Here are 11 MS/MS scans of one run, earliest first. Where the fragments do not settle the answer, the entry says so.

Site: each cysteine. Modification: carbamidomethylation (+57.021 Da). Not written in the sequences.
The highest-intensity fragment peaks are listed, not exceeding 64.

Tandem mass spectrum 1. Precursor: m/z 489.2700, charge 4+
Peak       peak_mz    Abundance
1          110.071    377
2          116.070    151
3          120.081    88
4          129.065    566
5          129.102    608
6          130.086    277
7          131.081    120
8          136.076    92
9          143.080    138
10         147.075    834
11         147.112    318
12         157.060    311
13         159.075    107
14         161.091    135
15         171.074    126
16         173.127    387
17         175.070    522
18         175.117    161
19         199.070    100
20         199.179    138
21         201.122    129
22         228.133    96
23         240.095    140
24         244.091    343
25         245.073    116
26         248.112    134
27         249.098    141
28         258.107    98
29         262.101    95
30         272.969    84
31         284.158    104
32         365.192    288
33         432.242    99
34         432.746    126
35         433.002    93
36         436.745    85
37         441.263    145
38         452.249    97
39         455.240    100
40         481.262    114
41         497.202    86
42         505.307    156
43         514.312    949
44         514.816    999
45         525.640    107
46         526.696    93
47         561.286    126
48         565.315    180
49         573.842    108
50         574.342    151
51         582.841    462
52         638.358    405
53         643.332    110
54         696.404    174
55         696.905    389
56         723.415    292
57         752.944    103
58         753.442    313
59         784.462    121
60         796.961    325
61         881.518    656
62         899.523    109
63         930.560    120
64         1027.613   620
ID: SSSTSLVQHPPSRTTLKK
Confidence: confident, 99%
Elemental formula: C83H144N26O28; Monoisotopic mass: 1953.0643 Da; Precursor error: -6.9 ppm; Organism: Homo sapiens
What each peak is: 514.816 y9 2+ 13C; 514.312 y9 2+; 147.075 a2; 1027.613 y9; 129.102 y1-H2O; 175.070 b2; 582.841 y10 2+; 638.358 y11-NH3 2+; 173.127 internal SL-CO; 110.071 imm H; 244.091 b3-H2O; 147.112 y1; 157.060 b2-H2O; 365.192 internal VQH; 130.086 y1-NH3; 696.404 y12 2+; 505.307 y9-H2O 2+; 574.342 y10-H2O 2+ 13C; 201.122 internal SL; 930.560 y8; 573.842 y10-H2O 2+; 752.944 y13 2+; 228.133 internal VQ; 262.101 b3

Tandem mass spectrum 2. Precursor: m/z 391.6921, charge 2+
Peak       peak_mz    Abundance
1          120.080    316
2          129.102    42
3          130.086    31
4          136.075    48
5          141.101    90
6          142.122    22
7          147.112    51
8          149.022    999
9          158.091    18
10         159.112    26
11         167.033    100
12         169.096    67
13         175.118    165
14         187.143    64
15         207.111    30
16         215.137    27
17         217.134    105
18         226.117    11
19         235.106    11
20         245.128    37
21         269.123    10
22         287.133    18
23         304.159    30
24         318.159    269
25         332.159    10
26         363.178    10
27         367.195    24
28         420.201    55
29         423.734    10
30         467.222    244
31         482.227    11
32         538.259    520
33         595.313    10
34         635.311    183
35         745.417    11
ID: FPAYER
Confidence: confident, 99%
Elemental formula: C37H51N9O10; Monoisotopic mass: 781.3759 Da; Precursor error: -8.0 ppm
What each peak is: 538.259 y4; 120.080 imm F; 318.159 y5 2+; 467.222 y3; 635.311 y5; 175.118 y1; 217.134 a2; 141.101 internal PA-CO; 169.096 internal PA; 136.075 imm Y; 245.128 b2; 304.159 y2; 207.111 internal AY-CO; 287.133 y2-NH3; 158.091 y1-NH3; 235.106 internal AY; 332.159 internal PAY

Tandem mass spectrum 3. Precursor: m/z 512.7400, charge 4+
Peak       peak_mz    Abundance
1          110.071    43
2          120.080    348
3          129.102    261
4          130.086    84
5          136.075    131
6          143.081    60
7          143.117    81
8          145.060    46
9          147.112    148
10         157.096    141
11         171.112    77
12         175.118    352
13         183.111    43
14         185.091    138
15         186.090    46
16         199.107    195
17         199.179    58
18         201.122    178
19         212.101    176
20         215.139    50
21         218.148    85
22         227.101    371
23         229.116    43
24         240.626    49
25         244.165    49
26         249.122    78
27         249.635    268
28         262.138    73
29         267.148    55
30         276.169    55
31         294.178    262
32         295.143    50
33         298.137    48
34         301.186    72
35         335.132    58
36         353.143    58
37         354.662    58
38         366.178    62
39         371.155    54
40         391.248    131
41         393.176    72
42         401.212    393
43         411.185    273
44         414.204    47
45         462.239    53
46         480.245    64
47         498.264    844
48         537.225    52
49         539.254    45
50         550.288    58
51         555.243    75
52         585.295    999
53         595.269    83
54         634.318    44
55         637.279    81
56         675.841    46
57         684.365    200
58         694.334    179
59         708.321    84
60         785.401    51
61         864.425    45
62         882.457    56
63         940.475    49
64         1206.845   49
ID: GSPEPSPEAAADGPTVSPPER
Confidence: confident, 99%
Elemental formula: C86H134N24O34; Monoisotopic mass: 2046.9494 Da; Precursor error: -9.0 ppm; Organism: Homo sapiens
What each peak is: 585.295 y5; 498.264 y4; 401.212 y3; 227.101 internal PE; 175.118 y1; 411.185 internal SPEP; 249.635 y4 2+; 684.365 y6; 199.107 internal PT; 201.122 internal TV; 157.096 internal SP-CO; 185.091 internal SP; 637.279 internal PEPSPE; 171.112 internal PT-CO; 555.243 b6; 143.081 internal AA; 353.143 b4-H2O; 882.457 y8; 371.155 b4; 537.225 b6-H2O; 785.401 y7; 298.137 internal PEA; 145.060 b2; 634.318 y13 2+; 183.111 internal TV-H2O

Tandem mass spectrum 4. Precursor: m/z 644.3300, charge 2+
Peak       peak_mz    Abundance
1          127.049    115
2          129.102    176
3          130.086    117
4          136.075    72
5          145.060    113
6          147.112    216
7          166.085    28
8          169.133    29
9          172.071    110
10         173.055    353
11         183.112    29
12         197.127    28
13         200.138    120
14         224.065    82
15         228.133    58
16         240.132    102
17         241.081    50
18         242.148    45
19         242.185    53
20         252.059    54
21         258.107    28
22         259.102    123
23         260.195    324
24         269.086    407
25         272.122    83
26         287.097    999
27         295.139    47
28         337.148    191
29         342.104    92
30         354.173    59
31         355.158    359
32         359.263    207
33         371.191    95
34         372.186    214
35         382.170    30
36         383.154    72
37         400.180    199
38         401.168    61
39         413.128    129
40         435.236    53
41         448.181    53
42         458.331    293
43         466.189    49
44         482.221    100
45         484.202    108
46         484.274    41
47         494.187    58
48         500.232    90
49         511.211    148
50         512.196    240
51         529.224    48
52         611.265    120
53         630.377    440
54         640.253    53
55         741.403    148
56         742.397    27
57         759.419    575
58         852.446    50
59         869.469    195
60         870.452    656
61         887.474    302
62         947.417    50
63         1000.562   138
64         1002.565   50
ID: DGNIQEGDVVLK with an M+1 precursor
Confidence: probable, 90%
Elemental formula: C54H91N15O21; Monoisotopic mass: 1285.6514 Da; Organism: Homo sapiens
What each peak is: 287.097 b3; 870.452 y8-NH3; 759.419 y7; 630.377 y6; 269.086 b3-H2O; 173.055 b2; 260.195 y2; 887.474 y8; 458.331 y4; 147.112 y1; 372.186 a4; 359.263 y3; 400.180 b4; 869.469 y8-H2O; 129.102 y1-H2O; 511.211 b5-NH3; 741.403 y7-H2O; 1000.562 y9; 259.102 a3; 200.138 internal NI-CO; 130.086 y1-NH3; 145.060 a2; 172.071 internal GN; 371.191 internal IQE; 272.122 internal GDV; 383.154 b4-NH3; 228.133 internal NI; 242.185 y2-H2O; 640.253 b6-NH3; 435.236 y8-H2O 2+; 242.148 internal IQ; 382.170 b4-H2O; 258.107 internal QE; 742.397 y7-NH3

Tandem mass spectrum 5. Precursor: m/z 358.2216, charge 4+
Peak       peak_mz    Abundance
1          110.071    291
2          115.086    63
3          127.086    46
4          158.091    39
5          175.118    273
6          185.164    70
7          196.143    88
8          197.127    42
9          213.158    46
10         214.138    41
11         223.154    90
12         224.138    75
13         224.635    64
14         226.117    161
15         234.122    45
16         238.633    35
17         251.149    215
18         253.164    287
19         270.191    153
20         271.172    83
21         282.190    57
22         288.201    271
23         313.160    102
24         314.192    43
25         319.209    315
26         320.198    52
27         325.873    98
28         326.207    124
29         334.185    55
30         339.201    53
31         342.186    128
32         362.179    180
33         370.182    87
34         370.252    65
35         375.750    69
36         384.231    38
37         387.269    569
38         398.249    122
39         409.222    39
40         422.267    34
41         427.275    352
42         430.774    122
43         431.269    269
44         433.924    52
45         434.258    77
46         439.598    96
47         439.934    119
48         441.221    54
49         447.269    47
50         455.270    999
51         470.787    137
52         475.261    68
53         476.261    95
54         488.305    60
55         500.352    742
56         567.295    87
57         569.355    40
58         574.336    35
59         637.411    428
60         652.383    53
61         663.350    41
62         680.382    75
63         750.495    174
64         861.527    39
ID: IRAGGPQLHLVIR
Confidence: confident, 99%
Elemental formula: C64H112N22O15; Monoisotopic mass: 1428.8678 Da; Precursor error: -7.3 ppm; Organism: Homo sapiens
What each peak is: 455.270 b5; 500.352 y4; 387.269 y3; 637.411 y5; 427.275 a5; 319.209 y5 2+; 110.071 imm H; 253.164 b2-NH3; 175.118 y1; 288.201 y2; 431.269 y7-NH3 2+; 251.149 internal LH; 750.495 y6; 226.117 internal PQ; 270.191 b2; 342.186 internal RAGG; 398.249 b4; 439.934 y12 3+ 13C; 325.873 y8 3+; 439.598 y12 3+; 476.261 internal PQLH; 223.154 internal LH-CO; 271.172 y2-NH3; 680.382 b7; 185.164 internal LV-CO; 375.750 y6 2+; 370.252 a4; 488.305 y8 2+; 339.201 internal PQL; 652.383 a7; 213.158 internal LV; 127.086 b2-NH3 2+; 663.350 b7-NH3; 158.091 y1-NH3; 861.527 y7-NH3

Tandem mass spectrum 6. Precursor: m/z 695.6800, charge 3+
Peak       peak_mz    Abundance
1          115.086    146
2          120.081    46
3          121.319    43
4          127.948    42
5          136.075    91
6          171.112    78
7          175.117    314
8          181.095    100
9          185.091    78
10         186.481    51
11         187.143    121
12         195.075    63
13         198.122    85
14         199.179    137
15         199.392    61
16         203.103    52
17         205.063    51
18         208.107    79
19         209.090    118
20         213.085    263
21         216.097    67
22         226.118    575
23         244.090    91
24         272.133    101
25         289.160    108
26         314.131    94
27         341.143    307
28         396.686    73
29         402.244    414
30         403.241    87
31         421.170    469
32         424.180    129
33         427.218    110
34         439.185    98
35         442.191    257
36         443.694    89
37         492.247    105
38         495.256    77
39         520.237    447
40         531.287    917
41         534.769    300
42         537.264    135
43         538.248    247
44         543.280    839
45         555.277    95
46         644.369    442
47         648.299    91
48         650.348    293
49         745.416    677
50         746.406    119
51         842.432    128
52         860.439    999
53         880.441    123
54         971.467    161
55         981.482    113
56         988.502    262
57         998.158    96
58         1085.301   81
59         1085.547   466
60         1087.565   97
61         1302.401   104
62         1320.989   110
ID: QPETVLTETPQDTIELNR with an M+1 precursor
Confidence: probable, 90%
Elemental formula: C88H146N24O34; Monoisotopic mass: 2083.0433 Da; Organism: Homo sapiens
What each peak is: 860.439 y7; 531.287 y4; 543.280 y9 2+; 745.416 y6; 226.118 b2; 1085.547 y9; 644.369 y5; 402.244 y3; 175.117 y1; 341.143 internal PQD; 534.769 y9-NH3 2+; 650.348 b6-H2O; 988.502 y8; 442.191 internal TPQD; 538.248 b5-NH3; 971.467 y8-NH3; 537.264 b5-H2O; 842.432 y7-H2O; 880.441 b8-H2O; 209.090 b2-NH3; 981.482 b9-H2O; 427.218 internal PETV; 289.160 y2; 272.133 y2-NH3; 555.277 b5; 244.090 internal QD; 198.122 a2; 208.107 b2-H2O; 216.097 internal QD-CO

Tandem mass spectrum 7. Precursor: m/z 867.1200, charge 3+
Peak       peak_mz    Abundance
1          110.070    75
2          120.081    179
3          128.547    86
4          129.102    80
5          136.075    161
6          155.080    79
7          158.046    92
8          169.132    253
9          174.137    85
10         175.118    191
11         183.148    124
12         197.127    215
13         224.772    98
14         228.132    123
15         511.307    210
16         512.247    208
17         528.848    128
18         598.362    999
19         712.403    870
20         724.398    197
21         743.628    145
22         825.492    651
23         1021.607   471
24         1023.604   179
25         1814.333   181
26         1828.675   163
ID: FGNPLLVQDVESYDPVLNPVLNR with an M+1 precursor
Confidence: possible, 60%
What each peak is: 598.362 y5; 712.403 y6; 825.492 y7; 1021.607 y9; 169.132 internal PV-CO; 197.127 internal PV; 511.307 y9 2+; 512.247 b5-NH3; 724.398 b7-NH3; 175.118 y1; 120.081 imm F; 136.075 imm Y; 228.132 internal VQ

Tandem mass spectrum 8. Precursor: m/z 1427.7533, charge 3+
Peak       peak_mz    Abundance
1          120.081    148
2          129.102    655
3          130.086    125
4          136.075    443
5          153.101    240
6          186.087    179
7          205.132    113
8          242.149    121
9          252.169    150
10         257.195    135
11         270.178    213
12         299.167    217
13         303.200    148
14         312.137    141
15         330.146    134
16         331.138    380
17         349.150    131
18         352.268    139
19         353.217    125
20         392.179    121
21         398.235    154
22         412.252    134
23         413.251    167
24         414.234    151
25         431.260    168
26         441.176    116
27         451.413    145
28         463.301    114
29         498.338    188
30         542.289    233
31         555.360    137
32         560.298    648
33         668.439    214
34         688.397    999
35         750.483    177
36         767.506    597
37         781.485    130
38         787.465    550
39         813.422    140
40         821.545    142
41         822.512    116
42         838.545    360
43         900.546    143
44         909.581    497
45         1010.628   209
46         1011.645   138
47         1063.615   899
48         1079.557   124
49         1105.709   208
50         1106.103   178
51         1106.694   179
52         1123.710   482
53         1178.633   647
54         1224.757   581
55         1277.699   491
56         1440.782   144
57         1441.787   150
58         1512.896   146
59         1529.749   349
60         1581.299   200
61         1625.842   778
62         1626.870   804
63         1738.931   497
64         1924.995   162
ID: KKLQGLVAATITPMTENGEINFSVIGQYVDYLVKEQGVK
Confidence: confident, 99%
Elemental formula: C193H314N48O59S; Monoisotopic mass: 4280.2766 Da; Precursor error: -9.0 ppm; Organism: Homo sapiens
What each peak is: 688.397 y6; 1063.615 y9; 1625.842 y14; 129.102 b2 2+; 560.298 y5; 1178.633 y10; 767.506 b7; 1224.757 b12; 787.465 y7; 909.581 b9; 1738.931 y15; 1277.699 y11; 1123.710 b11; 136.075 imm Y; 331.138 internal NFS-H2O; 838.545 b8; 542.289 y5-H2O; 299.167 internal LQG; 668.439 b6; 270.178 internal GLV; 1010.628 b10; 1105.709 b11-H2O; 498.338 b4; 186.087 internal QG; 1106.694 b11-NH3; 750.483 b7-NH3; 431.260 y4; 413.251 y4-H2O; 398.235 internal QGLV; 414.234 y4-NH3; 1441.787 y12 13C; 120.081 imm F; 303.200 y3; 1440.782 y12; 900.546 y8; 312.137 internal TPM-H2O; 813.422 y14 2+; 352.268 b3-H2O; 555.360 b5; 257.195 b2; 412.252 internal LQGL; 330.146 internal TPM; 349.150 internal NFS; 130.086 y1-NH3; 242.149 internal LQ; 392.179 internal DYL

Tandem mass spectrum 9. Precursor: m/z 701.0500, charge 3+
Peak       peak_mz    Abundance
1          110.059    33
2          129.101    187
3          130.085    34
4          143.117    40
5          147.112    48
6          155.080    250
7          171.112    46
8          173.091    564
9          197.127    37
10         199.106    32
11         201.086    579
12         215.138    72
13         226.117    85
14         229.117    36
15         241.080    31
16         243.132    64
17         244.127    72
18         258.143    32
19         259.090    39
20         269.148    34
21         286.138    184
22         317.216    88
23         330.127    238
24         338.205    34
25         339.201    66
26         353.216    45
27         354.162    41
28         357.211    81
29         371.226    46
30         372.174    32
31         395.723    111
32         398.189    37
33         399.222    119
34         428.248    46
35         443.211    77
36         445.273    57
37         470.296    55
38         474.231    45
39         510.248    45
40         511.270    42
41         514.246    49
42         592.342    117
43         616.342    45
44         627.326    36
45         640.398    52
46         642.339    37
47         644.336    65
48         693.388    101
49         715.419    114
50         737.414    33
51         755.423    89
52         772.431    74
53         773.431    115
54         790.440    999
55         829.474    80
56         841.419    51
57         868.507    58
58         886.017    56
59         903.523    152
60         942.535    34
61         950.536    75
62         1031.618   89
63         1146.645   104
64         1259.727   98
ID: AEELLDGILDKIPTFQGLK with an M+1 precursor
Confidence: probable, 90%
Elemental formula: C96H158N22O30; Monoisotopic mass: 2099.1514 Da; Organism: Homo sapiens
What each peak is: 790.440 y7; 201.086 b2; 173.091 a2; 330.127 b3; 129.101 y1-H2O; 286.138 internal LDG; 903.523 y8; 399.222 internal LLDG; 592.342 y5; 773.431 y7-H2O 13C; 715.419 y13 2+; 395.723 y7 2+; 1146.645 y10; 693.388 y6; 1259.727 y11; 1031.618 y9; 317.216 y3; 357.211 internal LDK; 829.474 y15 2+; 443.211 b4; 950.536 y17 2+; 772.431 y7-H2O; 215.138 internal EL-CO; 244.127 internal DK; 644.336 internal PTFQGL; 243.132 internal EL; 445.273 y4; 886.017 y16 2+; 470.296 internal ILDK; 841.419 b8; 147.112 y1; 428.248 y4-NH3; 171.112 internal GI; 474.231 internal PTFQ; 354.162 internal EEL-H2O; 143.117 internal GI-CO; 259.090 internal EE; 229.117 internal LD; 130.085 y1-NH3; 372.174 internal EEL; 199.106 internal PT; 241.080 internal EE-H2O

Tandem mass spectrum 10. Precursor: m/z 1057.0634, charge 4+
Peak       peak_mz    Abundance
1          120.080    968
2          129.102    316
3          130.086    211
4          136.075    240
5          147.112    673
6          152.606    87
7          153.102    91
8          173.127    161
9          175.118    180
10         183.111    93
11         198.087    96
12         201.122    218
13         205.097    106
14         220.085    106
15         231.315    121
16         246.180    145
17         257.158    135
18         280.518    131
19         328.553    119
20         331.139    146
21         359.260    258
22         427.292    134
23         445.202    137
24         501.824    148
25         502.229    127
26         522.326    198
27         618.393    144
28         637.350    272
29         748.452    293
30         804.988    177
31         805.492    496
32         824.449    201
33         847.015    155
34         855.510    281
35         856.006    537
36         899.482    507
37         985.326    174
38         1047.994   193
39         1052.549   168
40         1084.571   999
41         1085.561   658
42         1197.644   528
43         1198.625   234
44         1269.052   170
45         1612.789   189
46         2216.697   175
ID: [Acetyl]-AFPKKKLQGLVAATITPMTENGEINFSVIGQYVDYLVK
Confidence: probable, 90%
Elemental formula: C195H310N46O56S; Monoisotopic mass: 4224.2545 Da; Precursor error: -7.1 ppm; Organism: Homo sapiens
What each peak is: 1084.571 y9; 120.080 imm F; 147.112 y1; 856.006 b16 2+ 13C; 1197.644 y10; 899.482 y7; 129.102 y1-H2O; 748.452 b14 2+; 855.510 b16 2+; 637.350 y5; 359.260 y3; 136.075 imm Y; 130.086 y1-NH3; 522.326 y4; 804.988 b15 2+; 1052.549 prec-H2O 4+; 847.015 b16-NH3 2+; 246.180 y2

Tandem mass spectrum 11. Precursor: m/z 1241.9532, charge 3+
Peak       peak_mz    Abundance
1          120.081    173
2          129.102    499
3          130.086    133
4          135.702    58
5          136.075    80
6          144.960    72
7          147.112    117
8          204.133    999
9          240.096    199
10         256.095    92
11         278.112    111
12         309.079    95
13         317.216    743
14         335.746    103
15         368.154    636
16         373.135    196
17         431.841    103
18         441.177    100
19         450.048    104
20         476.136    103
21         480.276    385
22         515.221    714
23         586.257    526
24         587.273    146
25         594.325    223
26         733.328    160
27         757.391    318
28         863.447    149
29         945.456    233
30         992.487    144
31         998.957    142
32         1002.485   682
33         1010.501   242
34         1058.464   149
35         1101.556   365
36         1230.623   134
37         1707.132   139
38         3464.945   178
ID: QQQFAFLFGVDEQLLSALVMGATGAVGSTYNYLGK
Confidence: probable, 90%
Elemental formula: C170H259N41O51S; Monoisotopic mass: 3722.8654 Da; Precursor error: -7.4 ppm; Organism: Homo sapiens
What each peak is: 204.133 y2; 317.216 y3; 515.221 b4-NH3; 1002.485 y9; 368.154 b3-NH3; 586.257 b5-NH3; 129.102 y1-H2O; 480.276 y4; 1101.556 y10; 757.391 y6; 1010.501 b8; 945.456 y8; 594.325 y5; 240.096 b2-NH3; 373.135 internal DEQ; 120.081 imm F; 733.328 b6-NH3; 863.447 b7; 992.487 b8-H2O; 130.086 y1-NH3; 147.112 y1; 278.112 internal YN; 441.177 internal YNY; 136.075 imm Y

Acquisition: Organism(s): Homo sapiens. The proteins had been digested by trypsin. Fragmentation technique: HCD.